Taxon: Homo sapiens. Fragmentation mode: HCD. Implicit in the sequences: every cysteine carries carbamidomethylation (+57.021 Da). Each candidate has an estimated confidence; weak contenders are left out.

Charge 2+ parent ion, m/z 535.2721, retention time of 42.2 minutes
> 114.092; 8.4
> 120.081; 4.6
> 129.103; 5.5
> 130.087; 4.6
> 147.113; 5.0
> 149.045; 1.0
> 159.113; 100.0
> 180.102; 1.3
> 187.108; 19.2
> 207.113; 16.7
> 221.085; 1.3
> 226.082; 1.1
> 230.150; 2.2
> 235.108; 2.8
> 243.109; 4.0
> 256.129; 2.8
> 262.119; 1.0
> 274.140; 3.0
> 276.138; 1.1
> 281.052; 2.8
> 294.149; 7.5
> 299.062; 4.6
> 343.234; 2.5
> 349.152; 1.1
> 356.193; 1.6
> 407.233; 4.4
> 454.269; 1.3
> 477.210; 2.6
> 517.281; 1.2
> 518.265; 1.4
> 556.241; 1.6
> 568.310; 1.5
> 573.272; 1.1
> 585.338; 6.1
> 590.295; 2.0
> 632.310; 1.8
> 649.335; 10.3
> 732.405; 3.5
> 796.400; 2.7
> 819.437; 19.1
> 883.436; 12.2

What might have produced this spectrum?
SVSFNQLM[Oxidation]K
Certainty: very strong

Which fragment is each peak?
120.081	immonium F
129.103	y1-H2O
130.087	y1-NH3
147.113	y1
159.113	a2
187.108	b2
207.113	int. SF-CO
230.150	y2-CH4SO
235.108	int. SF
243.109	int. NQ
256.129	b3-H2O
262.119	int. FN
274.140	b3
276.138	y2-H2O
294.149	y2
343.234	y3-CH4SO
349.152	int. SFN
356.193	int. NQL
407.233	y3
477.210	int. SFNQ
517.281	y4-H2O
518.265	y4-NH3
585.338	y5-CH4SO
632.310	y5-NH3
649.335	y5
732.405	y6-CH4SO
796.400	y6
819.437	y7-CH4SO
883.436	y7

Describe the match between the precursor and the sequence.
Expected m/z 535.2710; deviation +2.1 ppm.

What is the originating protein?
Glucokinase regulatory protein (GCKR, Q14397), residues 118 to 126.

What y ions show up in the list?
y1, y2, y3, y5, y6 and y7.

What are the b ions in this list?
b2 and b3.